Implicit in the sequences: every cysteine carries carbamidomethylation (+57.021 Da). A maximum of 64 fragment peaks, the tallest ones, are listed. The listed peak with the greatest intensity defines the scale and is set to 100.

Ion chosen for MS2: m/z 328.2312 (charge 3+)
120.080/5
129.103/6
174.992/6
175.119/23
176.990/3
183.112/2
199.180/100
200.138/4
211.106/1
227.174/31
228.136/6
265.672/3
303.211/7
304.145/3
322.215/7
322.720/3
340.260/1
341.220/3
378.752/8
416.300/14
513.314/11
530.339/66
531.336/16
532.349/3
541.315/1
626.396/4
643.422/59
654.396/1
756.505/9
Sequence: LLLLNLKR (very strong, 99%)
Modified residues: none
Calculated mass: 981.6699 Da
Share of listed intensity explained: 86%
Cleavages seen: 6 of 7
Observed mass: 981.672 Da
Annotation: 199.180 [a2]; 530.339 [y4]; 643.422 [y5]; 227.174 [b2]; 175.119 [y1]; 416.300 [y3]; 513.314 [y4-NH3]; 756.505 [y6]; 378.752 [y6^2]; 303.211 [y2]; 322.215 [y5^2]; 626.396 [y5-NH3]; 200.138 [y3-NH3^2]; 265.672 [y4^2]; 340.260 [b3]

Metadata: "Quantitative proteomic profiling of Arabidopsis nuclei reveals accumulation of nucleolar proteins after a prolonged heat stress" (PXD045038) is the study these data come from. The sample comes from Arabidopsis thaliana. Sample details: strain: Col-0; material: seedling nuclei; time: 15-day-old seedlings; medium: MS medium with 1% sucrose; extract: nuclear protein extract. Digestion: trypsin. Analysis was carried out on Q Exactive Plus.